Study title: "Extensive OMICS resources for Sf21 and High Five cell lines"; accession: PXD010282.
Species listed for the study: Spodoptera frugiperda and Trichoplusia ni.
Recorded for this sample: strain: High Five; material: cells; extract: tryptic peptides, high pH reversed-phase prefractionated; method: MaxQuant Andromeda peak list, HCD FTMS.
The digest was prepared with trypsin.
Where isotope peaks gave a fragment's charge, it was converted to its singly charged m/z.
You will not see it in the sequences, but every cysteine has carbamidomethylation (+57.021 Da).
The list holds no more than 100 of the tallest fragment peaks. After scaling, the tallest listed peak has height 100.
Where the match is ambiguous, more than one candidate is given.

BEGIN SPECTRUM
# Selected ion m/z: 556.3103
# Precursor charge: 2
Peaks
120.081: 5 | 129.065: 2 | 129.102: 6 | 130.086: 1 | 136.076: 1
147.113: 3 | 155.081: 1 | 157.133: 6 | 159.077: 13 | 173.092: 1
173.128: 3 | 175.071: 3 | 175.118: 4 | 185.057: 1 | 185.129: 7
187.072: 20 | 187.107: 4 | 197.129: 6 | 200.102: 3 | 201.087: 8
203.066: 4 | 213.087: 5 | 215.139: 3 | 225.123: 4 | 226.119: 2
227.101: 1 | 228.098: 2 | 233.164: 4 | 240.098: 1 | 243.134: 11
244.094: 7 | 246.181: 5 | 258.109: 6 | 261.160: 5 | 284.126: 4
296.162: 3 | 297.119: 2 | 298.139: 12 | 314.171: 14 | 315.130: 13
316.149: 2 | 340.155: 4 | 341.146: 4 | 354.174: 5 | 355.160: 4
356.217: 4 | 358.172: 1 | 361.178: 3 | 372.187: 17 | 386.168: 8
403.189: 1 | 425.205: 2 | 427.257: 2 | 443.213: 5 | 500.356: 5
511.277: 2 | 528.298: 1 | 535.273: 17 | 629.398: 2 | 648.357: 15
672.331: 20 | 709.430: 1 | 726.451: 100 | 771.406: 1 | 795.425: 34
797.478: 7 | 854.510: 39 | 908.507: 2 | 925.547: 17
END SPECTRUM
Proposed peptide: DAAGAPELLVR
Confidence in the match: 99%
Modifications: none
Elemental formula: C48H82N14O16
Theoretical neutral mass: 1110.6033 Da
Error: +2.4 ppm
Explained intensity: 52%
Bonds covered: 7 of 10
Protein: ATP-binding cassette sub-family B member 6 (LOC113499081, A0A7E5W4Q1)
Protein positions: 559-569
Measured neutral mass: 1110.606 Da
Peak labels: 175.118 y1+, 500.356 y4+, 629.398 y5+, 726.451 y6+, 854.510 y8+, 925.547 y9+, 187.072 b2+, 258.109 b3+, 315.130 b4+, 386.168 b5+, 709.430 y6-NH3+, 240.098 b3-H2O+, 297.119 b4-H2O+, 159.077 a2+, 358.172 a5+, 129.065 AG internal, 200.102 AAG internal, 215.139 EL-CO internal, 225.123 EL-H2O internal, 226.119 GAP internal, 227.101 PE internal, 243.134 EL internal, 298.139 APE internal, 355.160 GAPE internal, 356.217 ELL internal